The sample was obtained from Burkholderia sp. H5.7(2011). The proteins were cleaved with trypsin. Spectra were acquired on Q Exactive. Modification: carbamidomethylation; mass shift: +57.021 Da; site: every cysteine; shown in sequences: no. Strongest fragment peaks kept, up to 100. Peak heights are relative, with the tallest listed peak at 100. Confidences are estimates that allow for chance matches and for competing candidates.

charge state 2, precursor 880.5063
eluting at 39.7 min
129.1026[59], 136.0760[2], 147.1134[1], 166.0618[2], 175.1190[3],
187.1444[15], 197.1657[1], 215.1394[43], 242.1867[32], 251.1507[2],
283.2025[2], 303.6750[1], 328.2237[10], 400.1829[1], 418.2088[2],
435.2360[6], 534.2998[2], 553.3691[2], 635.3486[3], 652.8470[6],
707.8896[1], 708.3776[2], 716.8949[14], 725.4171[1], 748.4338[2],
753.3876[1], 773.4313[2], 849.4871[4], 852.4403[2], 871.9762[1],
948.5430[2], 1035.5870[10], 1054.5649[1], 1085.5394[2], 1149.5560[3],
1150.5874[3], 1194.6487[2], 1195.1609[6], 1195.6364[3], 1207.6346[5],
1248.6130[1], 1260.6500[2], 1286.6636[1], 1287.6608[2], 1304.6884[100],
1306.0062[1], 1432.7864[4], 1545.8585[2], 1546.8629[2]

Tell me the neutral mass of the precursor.
Take the m/z, subtract 1.00728, multiply what remains by 2, and you get 1758.998 Da.

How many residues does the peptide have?
Residues: 16.

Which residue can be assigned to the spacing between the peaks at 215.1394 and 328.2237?
The separation is 113.0843, consistent with leucine or isoleucine (L/I) at residue mass 113.0841.

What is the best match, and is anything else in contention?
TLLKPGDSVTLTVPYR 99%

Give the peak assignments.
1304.6884	y12+
215.1394	b2+
242.1867	int LK
187.1444	a2+
716.8949	y13++
328.2237	b3+
1035.5870	y9+
435.2360	y3+
652.8470	y12++
1207.6346	y11+
849.4871	y7+
1432.7864	y13+
175.1190	y1+
635.3486	y5+
1150.5874	y10+
773.4313	y14++
534.2998	y4+
948.5430	y8+
136.0760	Y immonium
748.4338	y6+
1546.8629	y14+ isotope
553.3691	b5+
418.2088	y3-NH3+
1545.8585	y14+
708.3776	y13-NH3++
1287.6608	y12-NH3+
871.9762	precursor-NH3++
1286.6636	y12-H2O+
707.8896	y13-H2O++
725.4171	b7+

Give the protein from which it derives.
Uncharacterized protein (WJ68_12440, A0ABD4E3P7, Burkholderia ubonensis), residues 195 to 210 (other genes whose proteins hold it: 1).

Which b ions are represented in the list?
b2, b3, b5 and b7.